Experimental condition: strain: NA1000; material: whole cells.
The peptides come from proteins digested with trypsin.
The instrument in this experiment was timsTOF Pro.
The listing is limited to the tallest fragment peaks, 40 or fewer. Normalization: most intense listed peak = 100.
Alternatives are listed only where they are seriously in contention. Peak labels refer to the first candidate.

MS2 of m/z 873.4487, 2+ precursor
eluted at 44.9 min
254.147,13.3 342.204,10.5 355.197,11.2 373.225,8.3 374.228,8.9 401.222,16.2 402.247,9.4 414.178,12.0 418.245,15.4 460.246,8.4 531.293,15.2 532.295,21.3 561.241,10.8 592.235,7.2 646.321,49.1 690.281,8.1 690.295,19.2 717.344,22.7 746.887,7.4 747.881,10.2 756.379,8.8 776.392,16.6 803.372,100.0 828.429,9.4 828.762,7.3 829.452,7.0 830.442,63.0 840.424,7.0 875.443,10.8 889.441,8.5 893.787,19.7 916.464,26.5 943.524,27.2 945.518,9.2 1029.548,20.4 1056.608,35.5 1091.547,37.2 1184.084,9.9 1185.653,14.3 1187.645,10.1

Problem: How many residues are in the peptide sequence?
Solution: Residues: 15.

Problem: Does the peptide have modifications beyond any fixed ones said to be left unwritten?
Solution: The answer is yes: carbamidomethylation on C5.

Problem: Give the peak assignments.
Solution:
803.372 → b7
830.442 → y7
646.321 → y5
1056.608 → y9
943.524 → y8
916.464 → b8
717.344 → y6
1029.548 → b9
690.295 → b6
401.222 → b4
531.293 → y4
1185.653 → y10
254.147 → b3
561.241 → b5
402.247 → y3
373.225 → a4
746.887 → y12++

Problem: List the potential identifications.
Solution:
1. GPVFC(cam)ELLLADEINR: 0.99

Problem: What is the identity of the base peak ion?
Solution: It is b7 at m/z 803.372: the first 7 residues (GPVFCEL), charge 1+.

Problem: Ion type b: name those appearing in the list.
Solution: b3, b4, b5, b6, b7, b8 and b9.

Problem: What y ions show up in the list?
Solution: y3, y4, y5, y6, y7, y8, y9, y10 and y12.